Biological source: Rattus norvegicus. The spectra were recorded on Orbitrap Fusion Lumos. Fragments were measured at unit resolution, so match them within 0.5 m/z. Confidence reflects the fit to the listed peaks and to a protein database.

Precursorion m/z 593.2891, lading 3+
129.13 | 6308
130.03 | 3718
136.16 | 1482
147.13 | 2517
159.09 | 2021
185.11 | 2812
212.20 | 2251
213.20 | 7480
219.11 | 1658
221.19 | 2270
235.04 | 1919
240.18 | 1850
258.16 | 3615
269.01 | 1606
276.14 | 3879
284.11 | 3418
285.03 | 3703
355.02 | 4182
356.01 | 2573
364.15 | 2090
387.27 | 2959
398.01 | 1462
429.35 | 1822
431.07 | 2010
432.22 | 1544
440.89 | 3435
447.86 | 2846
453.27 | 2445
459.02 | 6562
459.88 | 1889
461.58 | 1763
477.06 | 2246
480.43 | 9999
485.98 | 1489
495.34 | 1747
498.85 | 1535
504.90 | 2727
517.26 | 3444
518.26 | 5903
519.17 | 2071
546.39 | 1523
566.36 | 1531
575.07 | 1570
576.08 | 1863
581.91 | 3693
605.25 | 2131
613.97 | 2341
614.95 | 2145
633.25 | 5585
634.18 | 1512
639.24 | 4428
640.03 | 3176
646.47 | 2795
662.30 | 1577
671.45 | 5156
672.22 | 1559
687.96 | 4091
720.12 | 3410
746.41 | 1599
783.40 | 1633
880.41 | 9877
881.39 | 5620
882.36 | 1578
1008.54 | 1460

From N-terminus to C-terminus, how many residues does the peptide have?
Number of residues: 15.

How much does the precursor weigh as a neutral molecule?
Taking the proton mass 1.00728 off the m/z and then multiplying by 3 gives 1776.845 Da.

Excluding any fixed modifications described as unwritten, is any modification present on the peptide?
Yes, specifically ammonia loss on the N-terminus and oxidation on M7.

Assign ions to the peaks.
  147.13 y1+ +K
  276.14 y2+ +E
  517.26 y4+ +IQ
  646.47 y5+ +E
  783.40 y6+ +H
  880.41 y7+ +P
  440.89 y7++
  1008.54 y8+ +K
  504.90 y8++
  613.97 y10++ +AM[Oxidation]
  671.45 y11++ +D
  720.12 y12++ +P
  480.43 y12+++
  518.26 y13+++ +L
  687.96 b12++
  459.02 b12+++
  129.13 y1-H2O+
  881.39 y7+ isotope

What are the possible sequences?
[Ammonia-loss]-QDLPDAM[Oxidation]KPHEIQEK (very strong, 99%)

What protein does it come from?
ADP-ribosylation factor 6 (Arf6, P62332), residues 124 to 138.

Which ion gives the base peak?
The m/z 480.43 peak is y12+++, meaning the last 12 residues (PDAMKPHEIQEK), charge 3+.